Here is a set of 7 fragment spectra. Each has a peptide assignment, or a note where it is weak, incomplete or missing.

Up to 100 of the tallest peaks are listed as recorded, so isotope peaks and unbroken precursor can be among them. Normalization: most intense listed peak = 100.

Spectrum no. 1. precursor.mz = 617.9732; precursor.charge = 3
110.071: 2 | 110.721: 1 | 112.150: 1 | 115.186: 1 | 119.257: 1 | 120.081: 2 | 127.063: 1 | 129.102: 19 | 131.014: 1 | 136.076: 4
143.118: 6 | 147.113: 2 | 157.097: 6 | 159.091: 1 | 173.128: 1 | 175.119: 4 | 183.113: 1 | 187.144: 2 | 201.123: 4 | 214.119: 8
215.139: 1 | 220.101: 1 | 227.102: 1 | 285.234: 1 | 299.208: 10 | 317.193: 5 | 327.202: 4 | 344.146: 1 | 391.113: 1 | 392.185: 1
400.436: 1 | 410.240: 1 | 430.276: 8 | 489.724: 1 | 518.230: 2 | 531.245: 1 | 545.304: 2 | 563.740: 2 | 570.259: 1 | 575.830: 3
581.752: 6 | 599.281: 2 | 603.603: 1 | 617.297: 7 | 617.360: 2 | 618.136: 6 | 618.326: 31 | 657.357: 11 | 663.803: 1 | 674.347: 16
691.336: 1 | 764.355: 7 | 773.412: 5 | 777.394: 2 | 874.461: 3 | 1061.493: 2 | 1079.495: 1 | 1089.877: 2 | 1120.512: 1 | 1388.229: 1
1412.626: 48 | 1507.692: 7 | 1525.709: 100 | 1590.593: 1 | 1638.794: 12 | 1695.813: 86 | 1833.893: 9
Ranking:
1. GVGIISEGNETVEDIAAR plus a sodium ion in place of a proton (+21.982 Da), site not determined	0.90
Observed mass: 1850.898 Da
Annotation: a2 at 129.102, b2 at 157.097, IS-28 internal at 173.128, y1 at 175.119, IS-18 internal at 183.113, IS internal at 201.123, b3 at 214.119, a4 at 299.208, y3 at 317.193, b4 at 327.202, VED internal at 344.146, y4 at 430.276, y5 at 545.304, y6 at 674.347, y7 at 773.412, y8 at 874.461, b11-18 at 1061.493, b11 at 1079.495, y13 at 1412.626, y14-18 at 1507.692, y14 at 1525.709, y15 at 1638.794, y16 at 1695.813

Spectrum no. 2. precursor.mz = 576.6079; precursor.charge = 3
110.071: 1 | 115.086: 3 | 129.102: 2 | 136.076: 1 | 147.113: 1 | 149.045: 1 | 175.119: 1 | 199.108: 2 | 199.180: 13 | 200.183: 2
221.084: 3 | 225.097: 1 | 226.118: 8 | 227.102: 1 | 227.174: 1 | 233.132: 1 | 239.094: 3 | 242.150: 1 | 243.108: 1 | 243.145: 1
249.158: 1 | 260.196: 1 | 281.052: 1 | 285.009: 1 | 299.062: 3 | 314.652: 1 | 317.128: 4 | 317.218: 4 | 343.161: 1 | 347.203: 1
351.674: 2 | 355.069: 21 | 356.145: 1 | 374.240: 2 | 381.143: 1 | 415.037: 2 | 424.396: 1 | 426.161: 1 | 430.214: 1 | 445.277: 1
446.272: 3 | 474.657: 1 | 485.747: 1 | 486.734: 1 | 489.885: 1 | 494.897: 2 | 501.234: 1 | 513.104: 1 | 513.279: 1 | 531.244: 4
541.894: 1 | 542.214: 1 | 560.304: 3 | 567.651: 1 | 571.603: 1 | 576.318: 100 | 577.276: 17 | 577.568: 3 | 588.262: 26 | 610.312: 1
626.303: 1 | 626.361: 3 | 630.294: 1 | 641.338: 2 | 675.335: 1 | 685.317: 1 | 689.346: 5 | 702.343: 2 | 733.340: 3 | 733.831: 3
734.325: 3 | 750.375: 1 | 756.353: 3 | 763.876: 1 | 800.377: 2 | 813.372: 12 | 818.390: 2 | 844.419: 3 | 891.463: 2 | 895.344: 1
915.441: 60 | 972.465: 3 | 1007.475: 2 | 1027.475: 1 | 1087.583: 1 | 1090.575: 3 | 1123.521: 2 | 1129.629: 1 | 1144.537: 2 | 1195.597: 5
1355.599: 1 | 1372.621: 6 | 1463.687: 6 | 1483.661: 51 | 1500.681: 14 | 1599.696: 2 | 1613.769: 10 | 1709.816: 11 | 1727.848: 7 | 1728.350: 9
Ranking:
1. [Carbamidomethyl]-KEASDPQPEEADGGLK	0.35
2. K[Carbamidomethyl]EASDPQPEEADGGLK	0.15
3. KEASD[Carbamidomethyl]PQPEEADGGLK	0.10
4. KE[Carbamidomethyl]ASDPQPEEADGGLK	0.05
The peaks do not settle the modification site.
Observed mass: 1726.802 Da
Annotation under the best match: y1-18 at 129.102, y1 at 147.113, y2 at 260.196, y3 at 317.218, b6^2 at 343.161, PEE internal at 356.145, y4 at 374.240, y6 at 560.304, b5 at 588.262, b6 at 685.317, y7 at 689.346, y8-18 at 800.377, b7 at 813.372, y8 at 818.390, y9 at 915.441, y11-17 at 1123.521

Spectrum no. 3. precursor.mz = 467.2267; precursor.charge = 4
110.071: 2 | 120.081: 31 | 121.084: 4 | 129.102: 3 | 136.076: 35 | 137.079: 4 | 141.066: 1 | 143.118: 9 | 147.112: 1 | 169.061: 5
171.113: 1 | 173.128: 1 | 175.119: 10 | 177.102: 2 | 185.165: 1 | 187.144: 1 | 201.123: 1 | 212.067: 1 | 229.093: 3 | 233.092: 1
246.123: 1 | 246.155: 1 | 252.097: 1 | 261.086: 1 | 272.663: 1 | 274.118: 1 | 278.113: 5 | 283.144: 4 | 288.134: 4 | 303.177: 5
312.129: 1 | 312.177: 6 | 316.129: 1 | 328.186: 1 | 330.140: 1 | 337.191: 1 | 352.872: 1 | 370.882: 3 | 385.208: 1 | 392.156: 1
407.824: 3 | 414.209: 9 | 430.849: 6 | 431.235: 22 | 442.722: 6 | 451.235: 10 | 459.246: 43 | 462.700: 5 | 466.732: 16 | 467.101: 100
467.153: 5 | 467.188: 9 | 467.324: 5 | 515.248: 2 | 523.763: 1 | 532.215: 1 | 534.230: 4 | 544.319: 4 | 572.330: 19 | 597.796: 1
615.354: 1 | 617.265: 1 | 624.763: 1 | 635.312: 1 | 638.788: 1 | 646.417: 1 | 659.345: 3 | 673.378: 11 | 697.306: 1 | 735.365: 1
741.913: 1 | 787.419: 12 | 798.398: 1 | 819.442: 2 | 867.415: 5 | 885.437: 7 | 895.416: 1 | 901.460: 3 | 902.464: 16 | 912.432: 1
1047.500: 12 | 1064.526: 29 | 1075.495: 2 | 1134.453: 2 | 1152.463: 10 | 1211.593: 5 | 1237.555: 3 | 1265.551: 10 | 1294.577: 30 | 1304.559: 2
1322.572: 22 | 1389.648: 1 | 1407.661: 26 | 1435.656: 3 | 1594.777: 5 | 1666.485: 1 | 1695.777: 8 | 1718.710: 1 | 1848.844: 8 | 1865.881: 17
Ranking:
1. GIYAYGFEKPSAIQQR + a calcium ion in place of two protons (+37.947 Da) (site open)	0.40
Observed mass: 1864.878 Da
Annotation: imm(F) at 120.081, imm(F) 13C at 121.084, imm(Y) at 136.076, imm(Y) 13C at 137.079, a2 at 143.118, b2 at 171.113, y1 at 175.119, y4^2 at 272.663, y2 at 303.177, y3-17 at 414.209, y3 at 431.235, b9^2 at 534.230, y4 at 544.319, y5 at 615.354, b11-18^2 at 617.265, a12 at 1294.577, b12-18 at 1304.559, b12 at 1322.572, a13 at 1407.661, b13 at 1435.656, y14 at 1695.777, p at 1865.881

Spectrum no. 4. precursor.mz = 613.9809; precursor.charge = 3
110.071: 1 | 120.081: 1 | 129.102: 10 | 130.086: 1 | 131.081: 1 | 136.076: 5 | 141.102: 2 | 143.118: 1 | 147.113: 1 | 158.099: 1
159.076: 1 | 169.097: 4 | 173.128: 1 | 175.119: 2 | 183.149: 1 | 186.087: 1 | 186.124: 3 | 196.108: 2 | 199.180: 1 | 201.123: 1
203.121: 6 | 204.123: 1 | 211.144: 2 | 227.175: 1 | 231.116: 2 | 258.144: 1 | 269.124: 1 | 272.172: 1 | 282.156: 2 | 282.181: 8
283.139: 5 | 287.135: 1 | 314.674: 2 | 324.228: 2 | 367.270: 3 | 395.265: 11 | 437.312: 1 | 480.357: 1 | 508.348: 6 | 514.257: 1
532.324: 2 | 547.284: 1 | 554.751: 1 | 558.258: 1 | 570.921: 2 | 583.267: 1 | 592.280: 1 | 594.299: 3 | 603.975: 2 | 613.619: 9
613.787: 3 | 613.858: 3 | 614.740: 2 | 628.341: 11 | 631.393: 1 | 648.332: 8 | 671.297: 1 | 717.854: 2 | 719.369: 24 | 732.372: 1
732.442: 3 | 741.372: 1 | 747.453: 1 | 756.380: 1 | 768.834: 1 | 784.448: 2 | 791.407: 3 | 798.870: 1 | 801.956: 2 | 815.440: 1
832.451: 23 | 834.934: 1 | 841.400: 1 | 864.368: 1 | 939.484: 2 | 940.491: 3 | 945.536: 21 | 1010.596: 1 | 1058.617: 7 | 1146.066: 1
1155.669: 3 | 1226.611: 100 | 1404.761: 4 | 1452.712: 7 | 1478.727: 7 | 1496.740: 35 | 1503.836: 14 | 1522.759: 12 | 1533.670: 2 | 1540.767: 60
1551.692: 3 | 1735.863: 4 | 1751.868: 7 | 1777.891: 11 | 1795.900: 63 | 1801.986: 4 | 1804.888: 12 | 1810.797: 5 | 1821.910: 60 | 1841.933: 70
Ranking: not identified
Observed mass: 1838.921 Da

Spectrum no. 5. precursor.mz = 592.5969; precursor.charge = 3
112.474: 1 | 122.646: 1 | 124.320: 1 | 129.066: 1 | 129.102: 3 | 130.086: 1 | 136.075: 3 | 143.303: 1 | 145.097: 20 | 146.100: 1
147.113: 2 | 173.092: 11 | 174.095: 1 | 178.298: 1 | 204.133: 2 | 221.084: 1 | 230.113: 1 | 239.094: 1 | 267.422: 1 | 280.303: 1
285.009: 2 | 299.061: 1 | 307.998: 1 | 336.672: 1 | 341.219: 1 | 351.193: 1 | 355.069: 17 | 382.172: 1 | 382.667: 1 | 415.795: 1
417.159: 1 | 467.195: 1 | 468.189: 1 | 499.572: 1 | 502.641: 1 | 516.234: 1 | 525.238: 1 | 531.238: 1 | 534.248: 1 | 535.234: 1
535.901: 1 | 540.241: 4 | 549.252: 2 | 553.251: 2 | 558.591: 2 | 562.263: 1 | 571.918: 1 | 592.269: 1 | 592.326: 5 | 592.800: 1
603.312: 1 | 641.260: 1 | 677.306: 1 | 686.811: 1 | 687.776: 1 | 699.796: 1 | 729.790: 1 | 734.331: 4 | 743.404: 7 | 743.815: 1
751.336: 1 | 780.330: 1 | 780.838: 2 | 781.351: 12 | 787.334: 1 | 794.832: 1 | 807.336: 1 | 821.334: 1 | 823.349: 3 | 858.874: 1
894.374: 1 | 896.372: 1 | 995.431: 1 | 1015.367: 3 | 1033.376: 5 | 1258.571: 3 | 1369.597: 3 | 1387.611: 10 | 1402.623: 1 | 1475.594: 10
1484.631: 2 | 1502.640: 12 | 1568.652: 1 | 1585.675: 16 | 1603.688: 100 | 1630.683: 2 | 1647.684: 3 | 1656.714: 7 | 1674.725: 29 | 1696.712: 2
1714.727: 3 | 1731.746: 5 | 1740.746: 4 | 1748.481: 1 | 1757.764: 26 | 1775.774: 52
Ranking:
1. TATDEAYKDPSNLQGK with a calcium ion in place of two protons (+37.947 Da); the site is not settled	0.90
Observed mass: 1774.769 Da
Annotation: y1-18 at 129.102, y1-17 at 130.086, imm(Y) at 136.075, a2 at 145.097, a2 13C at 146.100, y1 at 147.113, b2 at 173.092, b2 13C at 174.095, y2 at 204.133, ATDE internal at 417.159, y14^3 at 535.234, y7 at 743.404, y8 at 896.372, b9-18 at 1015.367, b9 at 1033.376, y11 at 1258.571, y12-18 at 1369.597, y12 at 1387.611, y13-18 at 1484.631, y13 at 1502.640, y14-18 at 1585.675, y14 at 1603.688, y15-18 at 1656.714, y15 at 1674.725, p at 1775.774

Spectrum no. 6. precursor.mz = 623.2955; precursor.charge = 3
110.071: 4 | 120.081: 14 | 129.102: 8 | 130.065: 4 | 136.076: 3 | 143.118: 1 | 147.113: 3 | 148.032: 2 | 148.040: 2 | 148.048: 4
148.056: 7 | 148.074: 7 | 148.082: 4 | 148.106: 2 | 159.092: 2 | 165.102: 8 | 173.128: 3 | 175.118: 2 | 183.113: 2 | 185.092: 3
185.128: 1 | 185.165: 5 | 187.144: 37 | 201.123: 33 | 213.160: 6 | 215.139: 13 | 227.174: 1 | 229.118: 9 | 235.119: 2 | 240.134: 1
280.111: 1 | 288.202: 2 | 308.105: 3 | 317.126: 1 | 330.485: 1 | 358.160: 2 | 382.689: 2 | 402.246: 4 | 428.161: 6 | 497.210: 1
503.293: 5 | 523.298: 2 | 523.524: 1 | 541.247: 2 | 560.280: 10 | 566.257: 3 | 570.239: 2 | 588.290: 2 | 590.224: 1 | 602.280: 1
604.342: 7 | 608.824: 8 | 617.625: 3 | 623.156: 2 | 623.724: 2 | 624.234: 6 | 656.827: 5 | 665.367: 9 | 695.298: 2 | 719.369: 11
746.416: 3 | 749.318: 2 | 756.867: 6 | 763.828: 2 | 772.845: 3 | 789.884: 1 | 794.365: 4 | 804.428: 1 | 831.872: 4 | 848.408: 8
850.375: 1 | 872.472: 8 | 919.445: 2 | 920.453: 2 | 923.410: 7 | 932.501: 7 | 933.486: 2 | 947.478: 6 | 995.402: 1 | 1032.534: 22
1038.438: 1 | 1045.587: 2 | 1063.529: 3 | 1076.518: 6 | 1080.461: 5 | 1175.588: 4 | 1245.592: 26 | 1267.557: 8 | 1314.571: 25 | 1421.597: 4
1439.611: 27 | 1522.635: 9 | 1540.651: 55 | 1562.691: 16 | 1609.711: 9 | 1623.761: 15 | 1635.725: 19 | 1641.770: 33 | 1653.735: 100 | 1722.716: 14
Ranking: unidentified
Observed mass: 1866.865 Da

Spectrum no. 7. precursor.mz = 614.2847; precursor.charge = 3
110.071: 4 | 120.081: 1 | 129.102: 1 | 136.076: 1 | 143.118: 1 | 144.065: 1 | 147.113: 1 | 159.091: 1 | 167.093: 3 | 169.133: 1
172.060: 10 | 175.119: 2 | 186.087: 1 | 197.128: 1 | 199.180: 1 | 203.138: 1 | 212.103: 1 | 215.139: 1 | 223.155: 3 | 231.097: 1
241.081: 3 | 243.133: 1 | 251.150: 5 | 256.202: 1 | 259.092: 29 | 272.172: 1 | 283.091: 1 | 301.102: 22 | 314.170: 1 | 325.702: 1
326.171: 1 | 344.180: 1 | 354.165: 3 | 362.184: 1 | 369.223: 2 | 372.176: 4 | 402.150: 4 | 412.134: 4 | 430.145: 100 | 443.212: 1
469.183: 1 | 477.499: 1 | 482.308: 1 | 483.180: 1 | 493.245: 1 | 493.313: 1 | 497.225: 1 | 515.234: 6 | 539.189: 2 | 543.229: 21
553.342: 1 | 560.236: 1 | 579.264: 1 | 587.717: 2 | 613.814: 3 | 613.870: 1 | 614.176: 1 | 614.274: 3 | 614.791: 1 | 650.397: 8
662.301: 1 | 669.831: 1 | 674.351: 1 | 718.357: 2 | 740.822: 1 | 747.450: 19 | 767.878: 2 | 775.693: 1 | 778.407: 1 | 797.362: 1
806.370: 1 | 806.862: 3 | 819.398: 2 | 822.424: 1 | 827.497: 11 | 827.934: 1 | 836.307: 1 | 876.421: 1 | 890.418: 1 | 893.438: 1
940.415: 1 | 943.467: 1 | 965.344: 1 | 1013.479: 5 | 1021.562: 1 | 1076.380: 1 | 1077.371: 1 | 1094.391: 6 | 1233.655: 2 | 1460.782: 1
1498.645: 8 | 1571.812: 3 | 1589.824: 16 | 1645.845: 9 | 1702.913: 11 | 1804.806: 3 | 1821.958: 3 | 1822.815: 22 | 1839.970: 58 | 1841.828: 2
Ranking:
1. QTLPEDNEEPPALPPR + a calcium ion in place of two protons (+37.947 Da) (site open)	0.40
Observed mass: 1839.832 Da
Annotation: y1 at 175.119, b2-18 at 212.103, y2 at 272.172, y6^2 at 325.702, b3-17 at 326.171, y3 at 369.223, y4 at 482.308, y5 at 553.342, y6 at 650.397, y13-18^2 at 740.822, y7 at 747.450, y14-18^2 at 797.362, y14^2 at 806.370, b7 at 836.307, b8 at 965.344, b9-18 at 1076.380, b9-17 at 1077.371, b9 at 1094.391, y13 at 1498.645

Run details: The sample under study is from Homo sapiens. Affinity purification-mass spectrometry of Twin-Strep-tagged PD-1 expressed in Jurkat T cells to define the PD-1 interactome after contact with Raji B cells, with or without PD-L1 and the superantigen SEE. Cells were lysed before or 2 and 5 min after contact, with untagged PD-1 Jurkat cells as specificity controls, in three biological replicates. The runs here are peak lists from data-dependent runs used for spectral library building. The proteins had been digested by trypsin. Measured on Orbitrap Fusion Lumos. Note that fragments of known charge are reported as if singly charged.